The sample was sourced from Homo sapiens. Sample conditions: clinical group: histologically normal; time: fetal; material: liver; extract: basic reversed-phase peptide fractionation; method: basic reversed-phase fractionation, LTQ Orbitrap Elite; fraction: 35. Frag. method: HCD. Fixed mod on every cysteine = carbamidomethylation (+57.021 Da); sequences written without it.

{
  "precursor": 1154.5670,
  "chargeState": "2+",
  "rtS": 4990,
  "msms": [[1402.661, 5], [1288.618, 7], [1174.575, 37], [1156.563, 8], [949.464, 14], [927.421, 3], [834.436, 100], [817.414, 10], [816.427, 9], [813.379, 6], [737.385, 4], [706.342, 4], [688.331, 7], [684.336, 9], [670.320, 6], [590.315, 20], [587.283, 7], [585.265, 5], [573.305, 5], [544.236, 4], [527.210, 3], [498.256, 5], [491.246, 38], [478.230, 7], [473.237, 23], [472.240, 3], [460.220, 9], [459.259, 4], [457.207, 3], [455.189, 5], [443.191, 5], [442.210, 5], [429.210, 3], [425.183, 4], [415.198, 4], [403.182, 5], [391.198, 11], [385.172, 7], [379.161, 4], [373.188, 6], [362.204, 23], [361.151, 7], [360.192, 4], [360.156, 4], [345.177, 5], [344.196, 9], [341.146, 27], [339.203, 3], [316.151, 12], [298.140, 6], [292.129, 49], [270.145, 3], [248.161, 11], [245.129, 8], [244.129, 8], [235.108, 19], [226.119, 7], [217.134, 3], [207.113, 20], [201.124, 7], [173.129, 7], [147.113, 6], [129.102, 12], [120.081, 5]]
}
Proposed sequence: SFGVSIDSLNNPQDPFVENTK
Certainty: 0.99
Mods: none
Formula: C101H154N26O36
Monoisotopic mass: 2307.1019 Da
Error: +7.6 ppm
Explained intensity: 88%
Cleavages seen: 16 of 20
Peak assignments: immonium F at 120.08 | y1-H2O at 129.10 | y1 at 147.11 | int(SI-CO) at 173.13 | int(SI) at 201.12 | a2 at 207.11 | int(PF-CO) at 217.13 | int(PQ) at 226.12 | b2 at 235.11 | int(GVS) at 244.13 | int(PF) at 245.13 | y2 at 248.16 | b3 at 292.13 | int(SID-H2O) at 298.14 | int(SID) at 316.15 | int(PQD) at 341.15 | y3-H2O at 344.20 | y3-NH3 at 345.18 | int(DPF) at 360.16 | y3 at 362.20 | b4-H2O at 373.19 | b4 at 391.20 | int(SIDS) at 403.18 | int(SLNN) at 429.21 | int(NPQD) at 455.19 | b5-H2O at 460.22 | y4-H2O at 473.24 | b5 at 478.23 | y4 at 491.25 | b6-H2O at 573.31 | int(PQDPF) at 585.27 | int(PFVEN) at 587.28 | y5 at 590.32 | int(PQDPFV) at 684.34 | b7-H2O at 688.33 | b7 at 706.34 | y6 at 737.39 | y7-H2O at 816.43 | y7-NH3 at 817.41 | y7 at 834.44 | y8 at 949.46 | y10-H2O at 1156.56 | y10 at 1174.58 | y11 at 1288.62 | y12 at 1402.66